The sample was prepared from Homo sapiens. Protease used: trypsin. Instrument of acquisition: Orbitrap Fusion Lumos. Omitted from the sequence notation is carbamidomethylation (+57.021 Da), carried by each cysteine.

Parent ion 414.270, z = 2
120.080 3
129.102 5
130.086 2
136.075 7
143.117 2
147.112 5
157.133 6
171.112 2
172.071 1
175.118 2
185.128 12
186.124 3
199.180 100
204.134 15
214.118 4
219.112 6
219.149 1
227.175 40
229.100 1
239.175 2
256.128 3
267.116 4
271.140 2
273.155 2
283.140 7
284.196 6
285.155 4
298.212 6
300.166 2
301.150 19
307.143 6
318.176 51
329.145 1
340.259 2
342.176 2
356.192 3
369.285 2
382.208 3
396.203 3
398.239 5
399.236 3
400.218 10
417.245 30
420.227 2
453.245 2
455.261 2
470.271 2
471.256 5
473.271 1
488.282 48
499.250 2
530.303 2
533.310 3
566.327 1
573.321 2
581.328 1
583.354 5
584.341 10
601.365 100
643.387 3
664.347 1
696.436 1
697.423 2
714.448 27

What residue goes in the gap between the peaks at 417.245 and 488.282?
With a residue mass of 71.037, alanine (A) matches the gap of 71.037.

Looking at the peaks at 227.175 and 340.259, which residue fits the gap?
For a gap of 113.084, the match is leucine or isoleucine (L/I), with residue mass 113.084.

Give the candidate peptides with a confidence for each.
ILLAVNGK
Assignment confidence: 99%

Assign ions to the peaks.
y(1)-H2O	129.102
y(1)-NH3	130.086
int. AV-CO	143.117
y(1)	147.112
int. LA-CO	157.133
int. AV	171.112
int. NG	172.071
int. LA	185.128
y(2)-H2O	186.124
a(2)	199.180
y(2)	204.134
int. VN	214.118
b(2)	227.175
int. VNG	271.140
int. LAV	284.196
int. AVN	285.155
int. LLA	298.212
y(3)-H2O	300.166
y(3)-NH3	301.150
y(3)	318.176
b(3)	340.259
int. AVNG	342.176
int. LAVN	398.239
y(4)-H2O	399.236
y(4)-NH3	400.218
y(4)	417.245
y(5)-NH3	471.256
y(5)	488.282
y(6)-NH3	584.341
y(6)	601.365
y(7)-NH3	697.423
y(7)	714.448

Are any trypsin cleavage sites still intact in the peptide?
No, none.

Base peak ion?
Peak at m/z 199.180, assigned a(2): the first 2 residues (IL), charge 1+, minus CO.

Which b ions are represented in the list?
b2 and b3.

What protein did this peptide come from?
Membrane-associated progesterone receptor component 2 (PGRMC2, O15173), residues 119 to 126.